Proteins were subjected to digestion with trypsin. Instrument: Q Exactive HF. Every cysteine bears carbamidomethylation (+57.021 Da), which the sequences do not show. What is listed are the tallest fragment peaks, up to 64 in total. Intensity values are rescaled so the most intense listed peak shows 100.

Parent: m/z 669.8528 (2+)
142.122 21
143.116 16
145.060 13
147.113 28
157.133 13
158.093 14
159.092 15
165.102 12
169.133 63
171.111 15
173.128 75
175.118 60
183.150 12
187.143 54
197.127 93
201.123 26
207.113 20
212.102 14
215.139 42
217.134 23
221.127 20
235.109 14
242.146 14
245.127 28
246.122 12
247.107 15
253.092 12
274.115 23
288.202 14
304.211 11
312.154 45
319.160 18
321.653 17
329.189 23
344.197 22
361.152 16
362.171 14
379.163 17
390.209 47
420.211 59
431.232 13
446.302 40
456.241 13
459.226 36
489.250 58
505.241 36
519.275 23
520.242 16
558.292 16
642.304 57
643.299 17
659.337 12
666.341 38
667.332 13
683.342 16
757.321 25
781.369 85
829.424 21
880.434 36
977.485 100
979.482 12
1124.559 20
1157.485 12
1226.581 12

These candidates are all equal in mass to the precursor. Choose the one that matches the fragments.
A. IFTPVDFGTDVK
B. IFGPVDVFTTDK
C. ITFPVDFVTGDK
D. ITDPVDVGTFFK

ITFPVDFVTGDK, labeled C.

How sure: 99%
Ions assigned: y_9 at 977.485, b_2-H2O at 197.127, y_7 at 781.369, y_4 at 420.211, y_9++ at 489.250, a_2 at 187.143, internal PVD at 312.154, b_2 at 215.139, y_6 at 666.341, internal FPVD at 459.226, y_8 at 880.434, y_1 at 147.113, y_5 at 519.275, b_3-H2O at 344.197, y_10 at 1124.559, y_3 at 319.160, internal PVDFV at 558.292, internal VDF at 362.171, internal PVDFVT at 659.337